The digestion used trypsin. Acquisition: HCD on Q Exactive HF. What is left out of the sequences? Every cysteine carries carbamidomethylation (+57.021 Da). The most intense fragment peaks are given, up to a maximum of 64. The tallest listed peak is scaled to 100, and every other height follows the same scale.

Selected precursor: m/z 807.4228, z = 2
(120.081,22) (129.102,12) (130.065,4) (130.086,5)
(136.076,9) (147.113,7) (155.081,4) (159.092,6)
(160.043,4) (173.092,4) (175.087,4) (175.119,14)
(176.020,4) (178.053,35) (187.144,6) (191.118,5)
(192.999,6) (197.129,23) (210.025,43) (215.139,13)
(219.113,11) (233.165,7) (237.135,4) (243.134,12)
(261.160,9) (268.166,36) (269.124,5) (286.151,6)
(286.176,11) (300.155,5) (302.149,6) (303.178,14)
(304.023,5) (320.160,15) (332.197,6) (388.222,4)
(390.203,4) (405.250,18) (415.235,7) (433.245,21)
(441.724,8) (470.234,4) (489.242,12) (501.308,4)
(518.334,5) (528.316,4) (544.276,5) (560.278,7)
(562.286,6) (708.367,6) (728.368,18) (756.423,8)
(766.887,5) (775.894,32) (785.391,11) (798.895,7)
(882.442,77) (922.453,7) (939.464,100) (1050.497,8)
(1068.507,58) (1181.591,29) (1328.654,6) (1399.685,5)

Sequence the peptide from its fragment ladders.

Neutral mass 1612.831 Da (precursor m/z 807.4228, 2+).

y series (read from the C-terminus; start 19.018, water plus a proton):
y1 175.119: +156.101 = R
y2 303.178: +128.059 = Q
y ion 489.242: +186.064 = a gap, perhaps W, or A + D, or E + G
y ion 560.278: +71.036 = A
y ion 728.368: +168.090 = a gap, perhaps A + P
y ion 785.391: +57.023 = G
y ion 882.442: +97.051 = P
y ion 939.464: +57.022 = G
y ion 1068.507: +129.043 = E
y ion 1181.591: +113.084 = L/I
y ion 1328.654: +147.063 = F
y ion 1399.685: +71.031 = A
The gap from the last y ion to the whole peptide (MH+) is 214.15, which corresponds to an unread stretch

The b ions, taken from the N-terminus, build up from a proton (1.007):
b2 215.139: +214.132 = a gap, perhaps L/I + T
b3 286.176: +71.037 = A
b4 433.245: +147.069 = F

Together the steps give <gap 214.132>AFLEGPG<gap 168.090>A<gap 186.064>QR, with each open stretch written as its mass. L = Leu or Ile.

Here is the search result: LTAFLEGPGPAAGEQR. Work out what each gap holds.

LT accounts for the 214.132 gap (calc. 214.132).
PA accounts for the 168.090 gap (calc. 168.090).
GE accounts for the 186.064 gap (calc. 186.064).
Whole peptide: calculated 1612.821 Da, measured 1612.831.

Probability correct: 0.99
Interpreted peaks:
| m/z | ion |
|---|---|
| 175.119 | y(1) |
| 303.178 | y(2) |
| 489.242 | y(4) |
| 560.278 | y(5) |
| 728.368 | y(7) |
| 785.391 | y(8) |
| 882.442 | y(9) |
| 441.724 | y(9) 2+ |
| 939.464 | y(10) |
| 470.234 | y(10) 2+ |
| 1068.507 | y(11) |
| 1181.591 | y(12) |
| 1328.654 | y(13) |
| 1399.685 | y(14) |
| 215.139 | b(2) |
| 286.176 | b(3) |
| 433.245 | b(4) |
| 286.151 | y(2)-NH3 |
| 1050.497 | y(11)-H2O |
| 197.129 | b(2)-H2O |
| 268.166 | b(3)-H2O |
| 415.235 | b(4)-H2O |
| 528.316 | b(5)-H2O |
| 187.144 | a(2) |
| 405.250 | a(4) |
| 155.081 | int GP |
| 173.092 | int TA |
| 191.118 | int AF-CO |
| 219.113 | int AF |
| 233.165 | int FL-CO |
| 243.134 | int LE |
| 261.160 | int FL |
| 300.155 | int LEG |
| 302.149 | int TAF-H2O |
| 320.160 | int TAF |
| 332.197 | int AFL |
| 390.203 | int FLE |
| 120.081 | immonium F |